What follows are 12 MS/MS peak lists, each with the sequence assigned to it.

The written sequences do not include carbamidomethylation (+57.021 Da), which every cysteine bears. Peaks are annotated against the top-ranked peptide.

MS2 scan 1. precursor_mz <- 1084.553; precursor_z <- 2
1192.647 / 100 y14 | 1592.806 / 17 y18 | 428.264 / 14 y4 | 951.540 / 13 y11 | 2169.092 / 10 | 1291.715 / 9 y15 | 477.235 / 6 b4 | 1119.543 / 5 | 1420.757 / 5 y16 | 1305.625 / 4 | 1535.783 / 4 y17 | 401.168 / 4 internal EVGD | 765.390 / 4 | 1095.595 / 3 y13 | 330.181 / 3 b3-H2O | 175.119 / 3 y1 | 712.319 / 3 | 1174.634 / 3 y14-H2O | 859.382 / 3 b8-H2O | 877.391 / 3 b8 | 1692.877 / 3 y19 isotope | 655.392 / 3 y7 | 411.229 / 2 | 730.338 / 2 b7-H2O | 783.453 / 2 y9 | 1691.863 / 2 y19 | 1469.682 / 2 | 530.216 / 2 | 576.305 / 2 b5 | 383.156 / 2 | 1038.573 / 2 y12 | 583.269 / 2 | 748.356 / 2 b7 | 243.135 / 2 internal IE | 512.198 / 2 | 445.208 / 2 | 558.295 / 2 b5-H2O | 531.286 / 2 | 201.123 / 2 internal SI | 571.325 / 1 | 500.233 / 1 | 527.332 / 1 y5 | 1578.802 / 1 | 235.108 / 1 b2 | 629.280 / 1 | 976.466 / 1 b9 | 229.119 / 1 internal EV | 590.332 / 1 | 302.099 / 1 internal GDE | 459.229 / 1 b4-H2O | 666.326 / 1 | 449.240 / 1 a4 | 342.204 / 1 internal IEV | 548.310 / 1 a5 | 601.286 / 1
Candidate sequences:
  FSIEVGDEVPGSPAGAGAVPGVR (confidence 0.99)
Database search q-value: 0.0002
Species: Streptomyces rimosus

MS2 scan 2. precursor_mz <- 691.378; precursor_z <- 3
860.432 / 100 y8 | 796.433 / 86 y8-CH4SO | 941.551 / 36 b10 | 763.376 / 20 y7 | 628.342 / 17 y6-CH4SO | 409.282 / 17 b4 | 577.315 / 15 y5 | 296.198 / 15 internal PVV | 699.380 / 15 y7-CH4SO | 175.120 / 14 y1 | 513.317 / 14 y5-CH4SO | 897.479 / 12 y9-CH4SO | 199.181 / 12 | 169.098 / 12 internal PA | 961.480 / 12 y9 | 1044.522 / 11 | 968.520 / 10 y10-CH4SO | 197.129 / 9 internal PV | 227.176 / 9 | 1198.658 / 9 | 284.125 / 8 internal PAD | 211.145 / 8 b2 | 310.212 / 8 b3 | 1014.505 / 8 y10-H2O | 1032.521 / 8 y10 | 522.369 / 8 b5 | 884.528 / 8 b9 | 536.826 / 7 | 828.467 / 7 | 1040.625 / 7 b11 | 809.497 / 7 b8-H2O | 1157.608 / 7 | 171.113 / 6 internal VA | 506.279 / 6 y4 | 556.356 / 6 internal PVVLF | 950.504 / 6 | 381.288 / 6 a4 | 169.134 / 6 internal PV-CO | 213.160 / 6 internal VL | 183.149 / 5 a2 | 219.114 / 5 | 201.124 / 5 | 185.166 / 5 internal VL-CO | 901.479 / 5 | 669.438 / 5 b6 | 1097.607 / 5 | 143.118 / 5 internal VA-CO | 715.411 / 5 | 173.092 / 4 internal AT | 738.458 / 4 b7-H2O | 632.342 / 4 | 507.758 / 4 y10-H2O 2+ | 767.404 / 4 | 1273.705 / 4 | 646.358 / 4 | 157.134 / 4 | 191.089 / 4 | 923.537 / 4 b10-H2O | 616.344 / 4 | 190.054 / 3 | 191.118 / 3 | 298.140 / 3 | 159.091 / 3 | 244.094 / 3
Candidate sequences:
  LPVVLFSAGGVATPADAALM[Oxidation]R (confidence 0.99)
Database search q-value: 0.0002
Species: Streptomyces rimosus

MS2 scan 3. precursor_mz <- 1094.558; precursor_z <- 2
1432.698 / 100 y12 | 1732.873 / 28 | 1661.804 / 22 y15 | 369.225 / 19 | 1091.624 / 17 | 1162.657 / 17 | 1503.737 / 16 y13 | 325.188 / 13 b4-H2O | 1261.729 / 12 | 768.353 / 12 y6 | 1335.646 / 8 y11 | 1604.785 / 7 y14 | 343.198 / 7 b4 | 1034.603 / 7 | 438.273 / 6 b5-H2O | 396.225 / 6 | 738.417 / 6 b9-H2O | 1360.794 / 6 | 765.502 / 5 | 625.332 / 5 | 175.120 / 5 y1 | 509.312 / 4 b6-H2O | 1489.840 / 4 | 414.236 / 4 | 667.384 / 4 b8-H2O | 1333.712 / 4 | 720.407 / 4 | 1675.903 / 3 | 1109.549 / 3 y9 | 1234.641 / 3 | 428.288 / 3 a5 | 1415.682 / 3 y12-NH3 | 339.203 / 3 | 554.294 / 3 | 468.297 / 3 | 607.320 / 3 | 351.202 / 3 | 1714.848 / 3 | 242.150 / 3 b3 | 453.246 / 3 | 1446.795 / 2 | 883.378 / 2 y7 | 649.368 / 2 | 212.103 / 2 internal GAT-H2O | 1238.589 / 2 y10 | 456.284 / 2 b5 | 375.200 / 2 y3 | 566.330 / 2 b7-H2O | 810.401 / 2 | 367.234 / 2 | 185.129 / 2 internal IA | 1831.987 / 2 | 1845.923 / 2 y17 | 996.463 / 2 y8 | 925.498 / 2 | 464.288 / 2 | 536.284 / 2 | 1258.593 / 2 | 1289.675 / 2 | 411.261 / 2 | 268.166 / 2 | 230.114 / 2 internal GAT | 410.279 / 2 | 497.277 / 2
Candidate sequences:
  LGATIAGTAPPELLDTYEAER (confidence 0.99)
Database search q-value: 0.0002
Species: Streptomyces rimosus

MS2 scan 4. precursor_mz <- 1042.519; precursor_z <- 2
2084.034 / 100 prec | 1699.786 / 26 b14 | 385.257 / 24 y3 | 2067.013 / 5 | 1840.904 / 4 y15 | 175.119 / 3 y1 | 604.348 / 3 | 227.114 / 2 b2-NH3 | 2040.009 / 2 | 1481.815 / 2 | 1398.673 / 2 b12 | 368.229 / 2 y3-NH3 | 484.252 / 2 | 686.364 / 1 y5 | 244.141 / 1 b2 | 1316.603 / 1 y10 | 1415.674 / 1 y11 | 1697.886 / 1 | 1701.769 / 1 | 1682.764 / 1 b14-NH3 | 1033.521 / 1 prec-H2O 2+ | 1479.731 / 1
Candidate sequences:
  SRPTNLVNSWNEWDPLR (confidence 0.90)
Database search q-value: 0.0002
Species: Streptomyces rimosus

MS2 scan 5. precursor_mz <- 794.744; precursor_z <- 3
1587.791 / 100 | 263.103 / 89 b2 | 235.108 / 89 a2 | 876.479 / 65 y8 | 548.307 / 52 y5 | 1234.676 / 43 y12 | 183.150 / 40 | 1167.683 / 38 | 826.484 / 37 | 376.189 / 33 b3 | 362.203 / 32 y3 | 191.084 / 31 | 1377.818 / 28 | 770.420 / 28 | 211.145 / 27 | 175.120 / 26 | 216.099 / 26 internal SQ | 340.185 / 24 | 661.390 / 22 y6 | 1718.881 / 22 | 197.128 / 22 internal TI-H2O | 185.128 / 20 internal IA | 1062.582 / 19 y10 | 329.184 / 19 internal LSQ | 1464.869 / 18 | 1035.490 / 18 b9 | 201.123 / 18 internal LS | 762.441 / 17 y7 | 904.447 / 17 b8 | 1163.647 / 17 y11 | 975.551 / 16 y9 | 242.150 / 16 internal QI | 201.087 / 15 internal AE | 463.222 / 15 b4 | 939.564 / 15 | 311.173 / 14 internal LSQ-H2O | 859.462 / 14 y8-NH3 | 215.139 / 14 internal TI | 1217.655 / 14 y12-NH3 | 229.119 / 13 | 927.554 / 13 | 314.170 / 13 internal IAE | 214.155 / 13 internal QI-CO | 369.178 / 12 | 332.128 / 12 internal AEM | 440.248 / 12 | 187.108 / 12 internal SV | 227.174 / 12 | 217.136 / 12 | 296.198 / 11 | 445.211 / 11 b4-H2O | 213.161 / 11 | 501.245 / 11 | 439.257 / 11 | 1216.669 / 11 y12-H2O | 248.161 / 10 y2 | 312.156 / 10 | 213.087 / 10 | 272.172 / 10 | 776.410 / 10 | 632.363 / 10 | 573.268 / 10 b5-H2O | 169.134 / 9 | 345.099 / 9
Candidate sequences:
  DFLSQIAEMIATSVNTISVNTK (confidence 0.99)
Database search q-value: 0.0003
Species: Streptomyces rimosus

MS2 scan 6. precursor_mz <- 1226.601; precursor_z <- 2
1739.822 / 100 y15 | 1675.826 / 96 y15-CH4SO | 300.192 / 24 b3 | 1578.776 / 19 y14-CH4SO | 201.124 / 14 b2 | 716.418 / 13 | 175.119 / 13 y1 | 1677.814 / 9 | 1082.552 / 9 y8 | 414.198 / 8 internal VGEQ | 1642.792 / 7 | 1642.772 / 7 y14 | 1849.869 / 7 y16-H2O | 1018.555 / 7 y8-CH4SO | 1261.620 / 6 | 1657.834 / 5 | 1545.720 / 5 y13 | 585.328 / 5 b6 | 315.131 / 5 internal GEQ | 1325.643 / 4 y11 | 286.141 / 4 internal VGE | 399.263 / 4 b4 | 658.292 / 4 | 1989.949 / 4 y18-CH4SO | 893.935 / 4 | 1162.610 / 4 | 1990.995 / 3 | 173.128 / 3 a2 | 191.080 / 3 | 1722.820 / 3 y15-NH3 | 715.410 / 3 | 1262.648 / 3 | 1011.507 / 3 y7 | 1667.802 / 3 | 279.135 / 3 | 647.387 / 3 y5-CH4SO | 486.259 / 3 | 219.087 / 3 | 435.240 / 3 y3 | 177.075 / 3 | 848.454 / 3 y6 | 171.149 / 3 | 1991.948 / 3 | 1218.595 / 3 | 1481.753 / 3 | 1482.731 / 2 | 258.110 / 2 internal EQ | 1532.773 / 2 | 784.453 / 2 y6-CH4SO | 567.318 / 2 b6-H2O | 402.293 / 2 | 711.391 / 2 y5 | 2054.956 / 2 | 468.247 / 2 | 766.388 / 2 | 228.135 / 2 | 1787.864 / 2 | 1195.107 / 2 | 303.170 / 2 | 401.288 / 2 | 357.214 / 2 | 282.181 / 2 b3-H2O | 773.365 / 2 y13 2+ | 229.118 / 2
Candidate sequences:
  SLVVGEQPPGYGADAYHYILM[Oxidation]R (confidence 0.99)
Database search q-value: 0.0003
Species: Streptomyces rimosus

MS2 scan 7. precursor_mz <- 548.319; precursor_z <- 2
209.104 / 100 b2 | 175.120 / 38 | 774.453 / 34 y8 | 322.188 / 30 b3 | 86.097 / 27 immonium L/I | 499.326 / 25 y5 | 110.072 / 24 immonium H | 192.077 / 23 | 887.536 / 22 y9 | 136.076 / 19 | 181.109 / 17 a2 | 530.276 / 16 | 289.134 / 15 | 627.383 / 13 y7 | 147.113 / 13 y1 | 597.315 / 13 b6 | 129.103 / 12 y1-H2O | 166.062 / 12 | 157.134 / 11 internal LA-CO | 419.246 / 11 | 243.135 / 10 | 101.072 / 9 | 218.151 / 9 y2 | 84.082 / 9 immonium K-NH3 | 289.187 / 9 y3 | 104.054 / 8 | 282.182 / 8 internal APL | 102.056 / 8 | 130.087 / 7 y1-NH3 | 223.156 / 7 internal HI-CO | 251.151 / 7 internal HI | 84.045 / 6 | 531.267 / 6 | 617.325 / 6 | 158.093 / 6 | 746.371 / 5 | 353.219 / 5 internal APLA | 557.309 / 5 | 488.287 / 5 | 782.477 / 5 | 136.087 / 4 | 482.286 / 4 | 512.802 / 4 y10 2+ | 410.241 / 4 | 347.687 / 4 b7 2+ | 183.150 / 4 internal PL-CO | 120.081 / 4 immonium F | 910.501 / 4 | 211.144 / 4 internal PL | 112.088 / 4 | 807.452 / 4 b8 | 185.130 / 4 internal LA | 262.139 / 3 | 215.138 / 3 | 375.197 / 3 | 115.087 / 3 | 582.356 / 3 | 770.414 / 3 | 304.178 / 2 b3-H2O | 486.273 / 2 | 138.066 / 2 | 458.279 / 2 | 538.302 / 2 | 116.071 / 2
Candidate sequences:
  AHIFGAPLAAK (confidence 0.99)
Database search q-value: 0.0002
Species: Streptomyces rimosus

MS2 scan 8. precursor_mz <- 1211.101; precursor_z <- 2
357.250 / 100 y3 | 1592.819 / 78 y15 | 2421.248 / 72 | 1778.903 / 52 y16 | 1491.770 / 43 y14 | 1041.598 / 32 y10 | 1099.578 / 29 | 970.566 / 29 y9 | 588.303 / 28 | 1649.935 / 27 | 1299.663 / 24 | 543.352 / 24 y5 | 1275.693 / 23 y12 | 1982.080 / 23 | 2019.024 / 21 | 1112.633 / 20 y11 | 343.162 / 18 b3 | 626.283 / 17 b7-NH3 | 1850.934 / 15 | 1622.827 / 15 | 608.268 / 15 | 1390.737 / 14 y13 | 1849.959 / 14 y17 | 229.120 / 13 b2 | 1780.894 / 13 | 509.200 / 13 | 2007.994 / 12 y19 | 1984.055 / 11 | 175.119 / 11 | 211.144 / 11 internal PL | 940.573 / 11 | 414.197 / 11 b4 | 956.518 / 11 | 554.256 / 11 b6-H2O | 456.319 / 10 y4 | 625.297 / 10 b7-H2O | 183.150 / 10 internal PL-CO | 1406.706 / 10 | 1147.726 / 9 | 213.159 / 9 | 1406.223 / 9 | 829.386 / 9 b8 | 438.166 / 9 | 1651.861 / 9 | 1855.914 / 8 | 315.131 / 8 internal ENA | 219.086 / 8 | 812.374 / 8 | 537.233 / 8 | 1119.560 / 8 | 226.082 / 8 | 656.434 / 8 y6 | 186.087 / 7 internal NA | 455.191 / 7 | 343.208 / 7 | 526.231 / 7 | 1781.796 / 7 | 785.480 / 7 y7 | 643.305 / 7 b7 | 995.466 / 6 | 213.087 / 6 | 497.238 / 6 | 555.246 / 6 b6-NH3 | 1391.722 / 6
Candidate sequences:
  VENAGTAWTTDYAAGQEISVPLK (confidence 0.99)
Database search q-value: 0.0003
Species: Streptomyces rimosus

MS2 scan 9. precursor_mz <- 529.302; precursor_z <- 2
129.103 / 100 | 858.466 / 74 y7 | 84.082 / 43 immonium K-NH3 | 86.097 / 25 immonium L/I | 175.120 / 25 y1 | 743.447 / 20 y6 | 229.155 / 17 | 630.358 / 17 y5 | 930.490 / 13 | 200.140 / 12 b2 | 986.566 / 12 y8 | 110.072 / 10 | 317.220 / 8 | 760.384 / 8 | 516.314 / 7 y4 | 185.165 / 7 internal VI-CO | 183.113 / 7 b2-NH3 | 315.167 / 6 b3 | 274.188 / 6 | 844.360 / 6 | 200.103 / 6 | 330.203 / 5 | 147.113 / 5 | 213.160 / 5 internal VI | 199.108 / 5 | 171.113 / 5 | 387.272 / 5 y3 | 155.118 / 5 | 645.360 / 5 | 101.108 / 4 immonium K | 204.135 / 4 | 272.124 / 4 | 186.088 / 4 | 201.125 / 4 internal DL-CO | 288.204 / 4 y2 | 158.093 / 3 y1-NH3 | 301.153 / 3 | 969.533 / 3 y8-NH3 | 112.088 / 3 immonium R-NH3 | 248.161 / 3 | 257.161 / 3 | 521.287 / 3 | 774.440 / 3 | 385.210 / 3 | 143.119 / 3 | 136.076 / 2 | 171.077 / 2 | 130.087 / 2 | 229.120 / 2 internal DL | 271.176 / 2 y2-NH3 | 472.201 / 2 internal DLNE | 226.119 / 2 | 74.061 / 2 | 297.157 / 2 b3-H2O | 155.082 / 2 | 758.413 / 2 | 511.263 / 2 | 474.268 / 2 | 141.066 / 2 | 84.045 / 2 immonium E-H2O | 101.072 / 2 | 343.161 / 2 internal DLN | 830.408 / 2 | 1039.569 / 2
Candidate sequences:
  AKDLNEVIR (confidence 0.99)
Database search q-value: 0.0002
Species: Streptomyces rimosus

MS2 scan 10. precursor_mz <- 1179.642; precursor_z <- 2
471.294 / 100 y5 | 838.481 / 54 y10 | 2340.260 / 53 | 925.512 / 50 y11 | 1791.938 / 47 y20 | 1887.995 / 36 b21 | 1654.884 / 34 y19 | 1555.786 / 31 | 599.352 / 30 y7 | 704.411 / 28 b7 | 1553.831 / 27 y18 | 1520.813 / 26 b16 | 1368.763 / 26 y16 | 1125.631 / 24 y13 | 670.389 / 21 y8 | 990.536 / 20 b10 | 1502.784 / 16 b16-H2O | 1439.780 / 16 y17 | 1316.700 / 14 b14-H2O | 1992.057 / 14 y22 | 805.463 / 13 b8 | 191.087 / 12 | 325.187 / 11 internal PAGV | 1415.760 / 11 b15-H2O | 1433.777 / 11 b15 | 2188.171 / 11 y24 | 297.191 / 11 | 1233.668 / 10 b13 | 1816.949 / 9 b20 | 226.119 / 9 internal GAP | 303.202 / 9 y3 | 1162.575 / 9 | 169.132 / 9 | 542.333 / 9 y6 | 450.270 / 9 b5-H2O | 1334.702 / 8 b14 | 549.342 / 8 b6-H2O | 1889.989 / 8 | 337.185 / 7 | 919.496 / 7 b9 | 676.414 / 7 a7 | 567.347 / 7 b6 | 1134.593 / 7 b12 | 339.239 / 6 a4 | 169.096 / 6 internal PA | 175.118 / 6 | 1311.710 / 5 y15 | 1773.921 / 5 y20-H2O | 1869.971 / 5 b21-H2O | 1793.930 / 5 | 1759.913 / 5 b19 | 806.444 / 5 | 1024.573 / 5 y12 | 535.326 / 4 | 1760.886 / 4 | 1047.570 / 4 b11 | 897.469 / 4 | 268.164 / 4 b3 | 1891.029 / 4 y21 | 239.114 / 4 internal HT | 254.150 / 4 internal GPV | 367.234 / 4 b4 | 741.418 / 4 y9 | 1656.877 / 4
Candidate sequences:
  LGPVTVHTNAGSVTVSPAAGAPAGVK (confidence 0.99)
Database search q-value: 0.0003
Species: Streptomyces rimosus

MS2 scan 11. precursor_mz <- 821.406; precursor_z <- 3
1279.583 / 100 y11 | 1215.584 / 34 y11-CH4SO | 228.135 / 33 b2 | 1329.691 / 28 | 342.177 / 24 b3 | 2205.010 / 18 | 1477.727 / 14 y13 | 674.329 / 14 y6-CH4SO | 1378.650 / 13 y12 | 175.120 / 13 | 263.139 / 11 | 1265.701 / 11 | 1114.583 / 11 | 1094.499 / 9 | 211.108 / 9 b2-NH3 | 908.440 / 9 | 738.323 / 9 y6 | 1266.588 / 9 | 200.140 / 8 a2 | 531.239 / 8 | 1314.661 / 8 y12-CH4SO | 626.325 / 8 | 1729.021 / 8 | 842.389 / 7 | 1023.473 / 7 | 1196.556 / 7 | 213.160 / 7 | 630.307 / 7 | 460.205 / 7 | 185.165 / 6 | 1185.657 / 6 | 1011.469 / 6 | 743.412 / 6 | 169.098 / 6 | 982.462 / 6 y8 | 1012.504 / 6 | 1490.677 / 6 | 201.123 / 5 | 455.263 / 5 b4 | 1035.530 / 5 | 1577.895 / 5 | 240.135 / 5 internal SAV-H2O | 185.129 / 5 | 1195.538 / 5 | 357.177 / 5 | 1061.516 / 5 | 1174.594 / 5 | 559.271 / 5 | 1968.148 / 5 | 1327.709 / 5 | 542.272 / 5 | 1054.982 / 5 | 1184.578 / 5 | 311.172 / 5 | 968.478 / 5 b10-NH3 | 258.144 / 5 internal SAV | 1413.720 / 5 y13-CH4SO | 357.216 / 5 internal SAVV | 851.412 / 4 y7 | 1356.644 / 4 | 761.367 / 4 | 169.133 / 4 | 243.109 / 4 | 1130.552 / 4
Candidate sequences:
  VQNIASDSAVVVPAEMIHYGM[Oxidation]SK (confidence 0.90)
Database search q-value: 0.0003
Species: Streptomyces rimosus

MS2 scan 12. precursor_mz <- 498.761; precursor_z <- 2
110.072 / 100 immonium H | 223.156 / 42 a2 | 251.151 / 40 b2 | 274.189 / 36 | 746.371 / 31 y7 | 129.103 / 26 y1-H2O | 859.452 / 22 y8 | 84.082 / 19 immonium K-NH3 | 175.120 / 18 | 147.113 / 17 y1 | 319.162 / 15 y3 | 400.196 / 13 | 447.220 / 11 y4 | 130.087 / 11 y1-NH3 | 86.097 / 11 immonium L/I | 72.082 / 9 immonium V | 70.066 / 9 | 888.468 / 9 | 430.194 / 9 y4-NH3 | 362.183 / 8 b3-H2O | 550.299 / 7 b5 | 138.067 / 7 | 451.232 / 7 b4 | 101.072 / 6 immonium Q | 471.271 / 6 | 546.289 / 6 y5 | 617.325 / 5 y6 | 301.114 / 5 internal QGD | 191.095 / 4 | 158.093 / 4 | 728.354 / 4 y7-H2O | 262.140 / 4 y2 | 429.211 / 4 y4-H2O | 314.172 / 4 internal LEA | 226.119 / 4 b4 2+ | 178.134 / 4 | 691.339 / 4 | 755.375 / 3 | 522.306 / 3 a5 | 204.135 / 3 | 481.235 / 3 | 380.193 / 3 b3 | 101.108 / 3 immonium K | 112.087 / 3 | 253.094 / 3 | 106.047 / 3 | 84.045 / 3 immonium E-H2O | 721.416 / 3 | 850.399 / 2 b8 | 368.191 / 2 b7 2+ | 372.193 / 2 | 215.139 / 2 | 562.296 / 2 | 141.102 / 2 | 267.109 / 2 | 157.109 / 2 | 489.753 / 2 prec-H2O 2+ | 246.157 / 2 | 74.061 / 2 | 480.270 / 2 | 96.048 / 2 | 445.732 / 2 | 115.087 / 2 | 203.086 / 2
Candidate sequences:
  HLEAVQGDK (confidence 0.99)
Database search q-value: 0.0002
Species: Streptomyces rimosus

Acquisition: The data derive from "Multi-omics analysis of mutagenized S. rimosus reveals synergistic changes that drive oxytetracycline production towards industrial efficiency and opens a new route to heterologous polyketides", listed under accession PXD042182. organism=Streptomyces rimosus subsp. rimosus. Enzyme: trypsin. Spectra were acquired on Q Exactive HF. Where isotope peaks gave a fragment's charge, it was converted to its singly charged m/z.